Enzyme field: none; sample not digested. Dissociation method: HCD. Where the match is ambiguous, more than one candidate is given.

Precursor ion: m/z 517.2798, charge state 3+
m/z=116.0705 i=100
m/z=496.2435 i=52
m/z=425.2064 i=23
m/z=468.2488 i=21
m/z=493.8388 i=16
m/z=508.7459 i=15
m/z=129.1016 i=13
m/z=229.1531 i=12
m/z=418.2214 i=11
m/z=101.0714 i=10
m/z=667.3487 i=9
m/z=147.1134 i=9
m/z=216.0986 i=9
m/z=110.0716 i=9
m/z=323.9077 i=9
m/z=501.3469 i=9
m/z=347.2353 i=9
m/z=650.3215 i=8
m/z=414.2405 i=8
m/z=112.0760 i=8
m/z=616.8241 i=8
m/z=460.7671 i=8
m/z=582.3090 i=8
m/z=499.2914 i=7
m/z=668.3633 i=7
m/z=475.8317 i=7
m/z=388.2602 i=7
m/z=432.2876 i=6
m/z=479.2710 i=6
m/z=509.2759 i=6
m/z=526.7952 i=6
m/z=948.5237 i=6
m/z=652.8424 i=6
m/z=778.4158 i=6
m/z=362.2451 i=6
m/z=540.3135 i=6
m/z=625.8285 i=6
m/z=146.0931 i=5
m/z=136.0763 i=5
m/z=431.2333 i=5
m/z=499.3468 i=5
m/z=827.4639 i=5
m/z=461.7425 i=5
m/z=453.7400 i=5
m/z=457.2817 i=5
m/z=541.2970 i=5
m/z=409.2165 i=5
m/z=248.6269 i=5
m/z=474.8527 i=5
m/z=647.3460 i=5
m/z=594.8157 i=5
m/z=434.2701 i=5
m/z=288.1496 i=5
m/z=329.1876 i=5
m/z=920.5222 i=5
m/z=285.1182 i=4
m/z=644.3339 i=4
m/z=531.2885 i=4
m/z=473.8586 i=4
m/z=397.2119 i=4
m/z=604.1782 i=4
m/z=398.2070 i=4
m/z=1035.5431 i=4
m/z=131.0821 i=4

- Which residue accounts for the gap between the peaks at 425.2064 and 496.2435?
  The peaks are 71.0371 apart, matching alanine (A) with residue mass 71.0371.

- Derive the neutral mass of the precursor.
  The expression (m/z − 1.00728) × 3 evaluates to 1548.818 Da.

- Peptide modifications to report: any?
  No modifications to list.

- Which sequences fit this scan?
  RMHAPGKGLSQSALP
Confidence in the match: confident

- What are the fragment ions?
  y1 (116.0705) | y2 (229.1531) | y10++ (479.2710) | b2 (288.1496) | b3 (425.2064) | b4 (496.2435) | b4++ (248.6269) | b6 (650.3215) | b7 (778.4158) | b8++ (418.2214) | b9 (948.5237) | b10 (1035.5431) | b11++ (582.3090) | b12++ (625.8285) | b8-H2O++ (409.2165) | b10-H2O++ (509.2759) | b12-H2O++ (616.8241) | b13-NH3++ (652.8424) | a3 (397.2119) | a4 (468.2488) | a9 (920.5222) | internal SQ (216.0986) | internal PGKGLS (540.3135) | Q immonium (101.0714) | H immonium (110.0716)

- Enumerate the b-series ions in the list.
  b2, b3, b4, b6, b7, b8, b9, b10, b11 and b12.

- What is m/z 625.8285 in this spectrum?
  The identity of the m/z 625.8285 peak is b12++: the first 12 residues (RMHAPGKGLSQS), charge 2+.